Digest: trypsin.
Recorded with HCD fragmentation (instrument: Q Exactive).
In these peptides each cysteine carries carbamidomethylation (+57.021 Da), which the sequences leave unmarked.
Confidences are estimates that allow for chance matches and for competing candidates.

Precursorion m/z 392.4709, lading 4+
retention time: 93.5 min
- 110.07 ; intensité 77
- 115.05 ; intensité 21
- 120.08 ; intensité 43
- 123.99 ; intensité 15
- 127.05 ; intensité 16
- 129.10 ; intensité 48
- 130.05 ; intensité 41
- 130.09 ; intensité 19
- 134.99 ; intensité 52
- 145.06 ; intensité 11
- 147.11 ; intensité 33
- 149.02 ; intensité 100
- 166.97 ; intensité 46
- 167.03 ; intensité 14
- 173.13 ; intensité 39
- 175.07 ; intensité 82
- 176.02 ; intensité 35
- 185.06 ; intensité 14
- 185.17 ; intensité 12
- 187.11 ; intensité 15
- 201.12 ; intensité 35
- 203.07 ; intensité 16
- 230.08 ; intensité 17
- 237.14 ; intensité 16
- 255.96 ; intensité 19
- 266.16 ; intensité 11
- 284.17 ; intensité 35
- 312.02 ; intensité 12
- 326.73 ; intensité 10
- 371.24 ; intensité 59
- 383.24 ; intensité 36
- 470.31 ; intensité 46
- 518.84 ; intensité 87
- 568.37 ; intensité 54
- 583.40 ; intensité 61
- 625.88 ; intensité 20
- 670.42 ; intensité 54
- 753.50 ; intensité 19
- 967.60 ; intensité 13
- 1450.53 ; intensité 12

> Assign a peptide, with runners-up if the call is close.
1) DSGGDVTRIGLIVHK | 0.99

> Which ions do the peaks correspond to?
518.84: y9²⁺
175.07: a2
110.07: imm. H
371.24: TRI internal
568.37: y10²⁺
129.10: y1-H2O
470.31: VTRI internal
383.24: y3
284.17: y2
147.11: y1
625.88: y11²⁺
130.09: y1-NH3
230.08: GGD internal
203.07: b2
185.06: b2-H2O
266.16: y2-H2O

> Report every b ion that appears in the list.
b2.

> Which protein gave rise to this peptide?
4-hydroxy-2-oxoglutarate aldolase, mitochondrial (Hoga1, Q9DCU9), residues 191 to 205.